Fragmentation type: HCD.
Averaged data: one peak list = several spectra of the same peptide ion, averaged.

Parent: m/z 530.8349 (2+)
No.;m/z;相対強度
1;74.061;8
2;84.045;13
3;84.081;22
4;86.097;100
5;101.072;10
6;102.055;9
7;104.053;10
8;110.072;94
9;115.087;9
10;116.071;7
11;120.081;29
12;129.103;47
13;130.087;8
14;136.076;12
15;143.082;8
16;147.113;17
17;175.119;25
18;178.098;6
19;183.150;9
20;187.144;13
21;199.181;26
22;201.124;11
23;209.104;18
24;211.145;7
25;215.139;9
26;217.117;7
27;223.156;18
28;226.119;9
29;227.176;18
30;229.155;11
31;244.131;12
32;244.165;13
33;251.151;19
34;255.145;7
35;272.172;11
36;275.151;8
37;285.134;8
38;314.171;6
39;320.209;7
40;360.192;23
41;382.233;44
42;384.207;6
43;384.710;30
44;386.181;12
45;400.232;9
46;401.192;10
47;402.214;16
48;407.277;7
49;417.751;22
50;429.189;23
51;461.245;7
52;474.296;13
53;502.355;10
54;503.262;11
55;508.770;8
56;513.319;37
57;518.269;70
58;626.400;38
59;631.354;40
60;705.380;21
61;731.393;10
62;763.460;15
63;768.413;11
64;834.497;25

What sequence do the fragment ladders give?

Precursor m/z 530.8349 at 2+ works out to 1059.655 Da neutral mass.

Take water plus a proton (19.018) as the start and read the y series from the C-terminus:
y1 175.119: +156.101 = R
y2 272.172: +97.053 = P
y3 400.232: +128.060 = Q
y4 513.319: +113.087 = L/I
y5 626.400: +113.081 = L/I
y6 763.460: +137.060 = H
y7 834.497: +71.037 = A
From the final y ion to the full peptide (MH+): 226.17 = a mass that would fit L/I + L/I

Combined: [226.17 Da]AHLLQPR. These steps give only the mass of each gap. L stands for leucine or isoleucine, which have the same mass.

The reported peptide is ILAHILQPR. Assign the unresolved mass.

The gap of 226.17 is IL, calculated 226.168.
Its calculated mass is 1059.655 Da, and the precursor gives 1059.655.

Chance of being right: 99%
Peaks accounted for:
84.045,Q-NH3 immonium
86.097,L/I immonium
101.072,Q immonium
110.072,H immonium
175.119,y(1)
199.181,a(2)
209.104,int AH
223.156,int HI-CO
226.119,int QP
227.176,b(2)
251.151,int HI
255.145,y(2)-NH3
272.172,y(2)
382.233,y(6)++
400.232,y(3)
417.751,y(7)++
474.296,y(8)++
513.319,y(4)
626.400,y(5)
763.460,y(6)
834.497,y(7)